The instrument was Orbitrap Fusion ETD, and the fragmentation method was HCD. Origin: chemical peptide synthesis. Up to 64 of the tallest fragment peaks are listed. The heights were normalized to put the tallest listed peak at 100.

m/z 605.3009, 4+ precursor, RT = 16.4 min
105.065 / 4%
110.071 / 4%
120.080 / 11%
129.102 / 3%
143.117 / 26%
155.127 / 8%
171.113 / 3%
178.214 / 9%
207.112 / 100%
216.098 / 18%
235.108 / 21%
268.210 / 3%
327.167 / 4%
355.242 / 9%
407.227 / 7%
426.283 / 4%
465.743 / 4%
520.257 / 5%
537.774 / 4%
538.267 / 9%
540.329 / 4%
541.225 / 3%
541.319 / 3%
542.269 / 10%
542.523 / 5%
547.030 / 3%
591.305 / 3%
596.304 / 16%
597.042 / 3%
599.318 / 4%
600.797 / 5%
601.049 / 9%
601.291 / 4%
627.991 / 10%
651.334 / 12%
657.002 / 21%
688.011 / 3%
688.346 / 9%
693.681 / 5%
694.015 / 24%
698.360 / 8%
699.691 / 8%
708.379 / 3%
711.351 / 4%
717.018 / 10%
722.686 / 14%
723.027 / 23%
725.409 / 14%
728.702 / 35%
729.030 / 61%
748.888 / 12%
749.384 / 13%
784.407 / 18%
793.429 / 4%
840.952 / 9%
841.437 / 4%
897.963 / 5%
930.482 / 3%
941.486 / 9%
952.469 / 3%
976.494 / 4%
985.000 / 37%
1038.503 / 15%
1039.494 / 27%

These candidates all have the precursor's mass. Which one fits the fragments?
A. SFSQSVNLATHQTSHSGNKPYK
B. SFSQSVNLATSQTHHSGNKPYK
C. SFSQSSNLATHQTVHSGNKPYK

C = SFSQSSNLATHQTVHSGNKPYK. b and y ion matches: 11 for A, 11 for B and 16 for C.

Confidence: near certain, 99%
Ions assigned: 407.227 = y3, 793.429 = y7, 930.482 = y8, 465.743 = y8++, 698.360 = y12++, 748.888 = y13++, 784.407 = y14++, 840.952 = y15++, 897.963 = y16++, 941.486 = y17++, 627.991 = y17+++, 985.000 = y18++, 657.002 = y18+++, 699.691 = y19+++, 728.702 = y20+++, 235.108 = b2, 129.102 = y1-H2O, 976.494 = y18-NH3++, 207.112 = a2, 600.797 = precursor-H2O++++, 601.049 = precursor-NH3++++, 216.098 = internal SQ, 110.071 = immonium H, 120.080 = immonium F, 601.291 = precursor-NH3++++ M+1, 729.030 = y20+++ M+1, 749.384 = y13++ M+1